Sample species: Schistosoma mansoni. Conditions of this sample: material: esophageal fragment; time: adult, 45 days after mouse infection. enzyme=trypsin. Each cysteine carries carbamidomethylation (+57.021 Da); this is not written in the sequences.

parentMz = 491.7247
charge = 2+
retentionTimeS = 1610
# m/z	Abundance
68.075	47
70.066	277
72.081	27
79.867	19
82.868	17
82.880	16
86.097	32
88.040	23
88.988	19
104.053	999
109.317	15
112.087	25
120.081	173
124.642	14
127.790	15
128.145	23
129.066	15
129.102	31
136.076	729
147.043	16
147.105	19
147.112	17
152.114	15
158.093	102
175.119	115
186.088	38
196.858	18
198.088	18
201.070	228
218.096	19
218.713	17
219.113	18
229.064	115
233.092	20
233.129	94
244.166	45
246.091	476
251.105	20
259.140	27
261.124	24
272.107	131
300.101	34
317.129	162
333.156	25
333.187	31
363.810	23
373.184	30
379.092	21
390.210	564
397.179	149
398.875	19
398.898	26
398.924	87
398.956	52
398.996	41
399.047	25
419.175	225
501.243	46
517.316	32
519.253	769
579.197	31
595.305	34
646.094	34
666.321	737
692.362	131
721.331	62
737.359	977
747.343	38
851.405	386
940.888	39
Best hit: MNAFEGGTR
Certainty: firm
Mods: none
Chemical formula: C40H63N13O14S
Monoisotopic mass: 981.4338 Da
Error: +1.0 ppm
Share of listed intensity explained: 66%
Cleavages seen: 7 of 8
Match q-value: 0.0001
Taxon: Schistosoma mansoni
Measured neutral mass: 981.435 Da
Stretches of unproven order: G7-T8
Explained peaks:
104.053	M immonium
737.359	y7
519.253	y5
666.321	y6
390.210	y4
246.091	b2
851.405	y8
120.081	F immonium
317.129	b3
229.064	b2-NH3
175.119	y1
158.093	y1-NH3
501.243	y5-H2O
186.088	NA internal
300.101	b3-NH3
333.187	y3
373.184	y4-NH3
259.140	y2-NH3
333.156	NAF internal
112.087	R-NH3 immonium
218.096	a2
219.113	AF internal